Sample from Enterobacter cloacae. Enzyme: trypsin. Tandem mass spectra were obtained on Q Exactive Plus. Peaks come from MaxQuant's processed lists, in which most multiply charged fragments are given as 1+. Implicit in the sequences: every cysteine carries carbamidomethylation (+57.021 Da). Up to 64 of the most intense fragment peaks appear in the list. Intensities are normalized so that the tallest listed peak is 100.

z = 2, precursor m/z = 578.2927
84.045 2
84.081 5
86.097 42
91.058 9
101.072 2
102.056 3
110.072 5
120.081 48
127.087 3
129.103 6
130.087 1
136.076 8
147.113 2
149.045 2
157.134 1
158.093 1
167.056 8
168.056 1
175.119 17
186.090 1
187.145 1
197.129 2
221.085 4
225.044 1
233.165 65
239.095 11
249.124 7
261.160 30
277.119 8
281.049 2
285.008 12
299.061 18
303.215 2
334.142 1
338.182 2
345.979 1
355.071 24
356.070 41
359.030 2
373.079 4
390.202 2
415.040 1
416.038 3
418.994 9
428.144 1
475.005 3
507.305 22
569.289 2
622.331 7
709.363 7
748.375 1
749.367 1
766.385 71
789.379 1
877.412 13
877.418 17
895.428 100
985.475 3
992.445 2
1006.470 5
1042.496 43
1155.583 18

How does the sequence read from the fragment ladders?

The neutral mass calculated from the precursor m/z 578.2927 and charge 2+ is 1154.571 Da.

y ions, from the C-terminus, starting at water plus a proton (19.018):
y1 175.119: +156.101 = R
y2 303.215: +128.096 = K
y4 507.305: +204.090 = perhaps F + G (order unknown)
y5 622.331: +115.026 = D
y6 709.363: +87.032 = S
y7 766.385: +57.022 = G
y8 895.428: +129.043 = E
y9 1042.496: +147.068 = F
Delta mass, final y ion to intact peptide (MH+): 113.08 = L/I

Series: b; read from: N-terminus; start: a proton (1.007):
b2 261.160: +260.153 = perhaps F + L/I (order unknown)
b3 390.202: +129.042 = E

So far the sequence reads LFEGSD{204.090}KR, with masses in place of the unread parts. Any L could be I.

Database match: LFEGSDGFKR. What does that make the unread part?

204.090 Da is GF, whose residues add up to 204.090.
Calculated mass 1154.572 Da; observed 1154.571 Da.

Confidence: very high
Fragment assignments: y1 +R (175.119) | y2 +K (303.215) | y4 +GF (507.305) | y5 +D (622.331) | y6 +S (709.363) | y7 +G (766.385) | y8 +E (895.428) | y9 +F (1042.496) | b2 +LF (261.160) | b3 +E (390.202) | y1-NH3 (158.093) | y7-H2O (748.375) | y8-H2O (877.418) | a2 (233.165) | prec-H2O²⁺ (569.289) | prec (1155.583) | int(FE-CO) (249.124) | int(FE) (277.119) | int(FEG) (334.142) | E-H2O immonium (84.045) | K-NH3 immonium (84.081) | L/I immonium (86.097) | E immonium (102.056) | F immonium (120.081)